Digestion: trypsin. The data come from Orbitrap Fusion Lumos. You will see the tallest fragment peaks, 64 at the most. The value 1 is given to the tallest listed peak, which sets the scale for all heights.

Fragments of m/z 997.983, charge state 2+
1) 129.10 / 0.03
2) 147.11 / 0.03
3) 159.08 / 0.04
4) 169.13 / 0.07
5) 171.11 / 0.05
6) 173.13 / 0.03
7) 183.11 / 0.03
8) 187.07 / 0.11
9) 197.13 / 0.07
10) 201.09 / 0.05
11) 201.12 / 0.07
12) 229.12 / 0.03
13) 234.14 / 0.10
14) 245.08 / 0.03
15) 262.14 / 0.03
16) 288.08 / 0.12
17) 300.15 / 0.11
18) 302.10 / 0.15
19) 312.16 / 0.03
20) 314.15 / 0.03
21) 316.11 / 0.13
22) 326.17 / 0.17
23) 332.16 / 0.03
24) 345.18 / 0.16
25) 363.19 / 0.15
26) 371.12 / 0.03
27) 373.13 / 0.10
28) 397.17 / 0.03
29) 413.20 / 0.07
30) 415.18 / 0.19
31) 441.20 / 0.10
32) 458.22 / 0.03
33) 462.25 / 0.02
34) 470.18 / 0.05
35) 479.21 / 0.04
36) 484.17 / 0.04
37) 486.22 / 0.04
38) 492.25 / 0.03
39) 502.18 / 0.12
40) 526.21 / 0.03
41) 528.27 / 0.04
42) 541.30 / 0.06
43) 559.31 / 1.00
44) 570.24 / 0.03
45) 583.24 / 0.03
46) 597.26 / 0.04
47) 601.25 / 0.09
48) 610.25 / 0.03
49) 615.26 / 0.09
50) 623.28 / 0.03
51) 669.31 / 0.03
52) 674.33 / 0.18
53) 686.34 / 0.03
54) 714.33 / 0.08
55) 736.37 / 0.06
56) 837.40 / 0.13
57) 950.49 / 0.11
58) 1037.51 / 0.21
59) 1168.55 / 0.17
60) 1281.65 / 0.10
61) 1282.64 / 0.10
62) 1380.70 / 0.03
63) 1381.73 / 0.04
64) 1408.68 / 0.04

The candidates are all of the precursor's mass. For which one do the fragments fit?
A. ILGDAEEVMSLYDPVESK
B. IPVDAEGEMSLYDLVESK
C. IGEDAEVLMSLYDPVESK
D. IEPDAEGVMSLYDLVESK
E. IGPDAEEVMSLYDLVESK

Chosen: C (IGEDAEVLMSLYDPVESK).

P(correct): 0.99
Peak annotations: 147.11 y1, 234.14 y2, 363.19 y3, 462.25 y4, 559.31 y5, 674.33 y6, 837.40 y7, 950.49 y8, 1037.51 y9, 1168.55 y10, 1281.65 y11, 1380.70 y12, 171.11 b2, 300.15 b3, 415.18 b4, 486.22 b5, 615.26 b6, 714.33 b7, 129.10 y1-H2O, 345.18 y3-H2O, 541.30 y5-H2O, 397.17 b4-H2O, 458.22 a5, 686.34 a7, 159.08 internal-GE-CO, 169.13 internal-PV-CO, 173.13 internal-SL-CO, 183.11 internal-SL-H2O, 187.07 internal-GE, 197.13 internal-PV, 201.09 internal-AE, 201.12 internal-SL, 229.12 internal-EV, 245.08 internal-ED, 302.10 internal-GED, 312.16 internal-DPV, 314.15 internal-LMS-H2O, 316.11 internal-EDA, 326.17 internal-PVE, 332.16 internal-LMS, 373.13 internal-GEDA, 441.20 internal-DPVE, 479.21 internal-SLYD